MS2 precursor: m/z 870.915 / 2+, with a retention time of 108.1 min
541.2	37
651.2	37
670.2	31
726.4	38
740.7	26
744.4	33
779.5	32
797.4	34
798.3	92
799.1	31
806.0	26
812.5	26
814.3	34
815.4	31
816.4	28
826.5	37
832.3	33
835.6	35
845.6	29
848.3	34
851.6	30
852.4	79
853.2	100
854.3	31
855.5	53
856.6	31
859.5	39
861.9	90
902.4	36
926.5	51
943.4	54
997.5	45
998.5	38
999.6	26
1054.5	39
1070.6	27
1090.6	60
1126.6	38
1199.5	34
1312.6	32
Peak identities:
mz,ion
651.2,y7
798.3,y8
926.5,y9
997.5,y10
1126.6,y11
1312.6,y12
744.4,b6
1090.6,b9
726.4,b6-H2O
797.4,b7-H2O
861.9,precursor-H2O 2+
799.1,y8 M+1
Match: TLTIWEAQFGDFANGA
Estimated probability: 90%
Intensity explained: 36%; From protein: 2-oxoglutarate dehydrogenase E1 component (sucA, P0AFG5); Residues: 678-693; Species: Escherichia coli; Precursor neutral mass: 1739.815 Da; Peptide ends: one end was not made by the enzyme; Order not shown by the fragments: T1-I4, G10-A16

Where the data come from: Source species: Escherichia coli. Peptides were generated by digestion with trypsin. The fragmentation method was CID. Low-resolution MS/MS; allow 0.5 m/z on fragment masses.